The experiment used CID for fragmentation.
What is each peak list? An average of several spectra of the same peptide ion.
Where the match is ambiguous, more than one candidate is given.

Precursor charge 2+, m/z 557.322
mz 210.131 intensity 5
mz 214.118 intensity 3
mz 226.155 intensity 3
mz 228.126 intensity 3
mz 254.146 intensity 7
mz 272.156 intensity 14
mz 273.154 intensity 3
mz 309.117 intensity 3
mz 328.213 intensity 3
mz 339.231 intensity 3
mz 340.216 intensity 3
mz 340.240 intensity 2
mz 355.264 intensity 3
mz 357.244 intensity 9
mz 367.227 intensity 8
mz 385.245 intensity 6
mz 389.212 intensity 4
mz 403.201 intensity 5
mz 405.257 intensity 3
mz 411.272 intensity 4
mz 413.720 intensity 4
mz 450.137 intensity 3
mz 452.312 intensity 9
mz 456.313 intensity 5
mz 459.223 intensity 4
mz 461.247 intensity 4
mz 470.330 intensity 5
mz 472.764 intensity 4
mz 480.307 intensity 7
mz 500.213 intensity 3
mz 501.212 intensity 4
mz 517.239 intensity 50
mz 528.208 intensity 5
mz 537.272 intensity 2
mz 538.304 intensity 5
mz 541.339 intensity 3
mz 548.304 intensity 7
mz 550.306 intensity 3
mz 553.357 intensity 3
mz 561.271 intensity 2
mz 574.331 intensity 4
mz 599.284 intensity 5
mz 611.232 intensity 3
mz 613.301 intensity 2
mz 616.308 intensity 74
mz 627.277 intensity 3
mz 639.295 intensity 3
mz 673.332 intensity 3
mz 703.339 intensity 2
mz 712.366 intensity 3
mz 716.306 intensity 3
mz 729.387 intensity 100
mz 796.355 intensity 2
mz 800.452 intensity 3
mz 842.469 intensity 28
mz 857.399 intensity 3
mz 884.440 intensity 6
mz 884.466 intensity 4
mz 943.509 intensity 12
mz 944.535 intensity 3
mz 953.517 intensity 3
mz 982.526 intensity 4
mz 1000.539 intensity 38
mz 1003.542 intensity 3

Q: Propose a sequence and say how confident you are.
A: LGTLLVNNNR, 0.99

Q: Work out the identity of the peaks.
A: y3 +NNR = 403.201 | y4 +N = 517.239 | y5 +V = 616.308 | y6 +L = 729.387 | y7 +L = 842.469 | y8 +T = 943.509 | y9 +G = 1000.539 | b3 +LGT = 272.156 | b4 +L = 385.245 | y4-NH3 = 500.213 | y5-NH3 = 599.284 | y6-NH3 = 712.366 | y9-H2O = 982.526 | b3-H2O = 254.146 | b4-H2O = 367.227 | b5-H2O = 480.307 | a4 = 357.244 | p-H2O++ = 548.304 | int VN = 214.118 | int TLL = 328.213 | b3 isotope = 273.154

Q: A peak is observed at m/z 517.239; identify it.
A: m/z 517.239 is labelled y4, which refers to the last 4 residues (NNNR), charge 1+.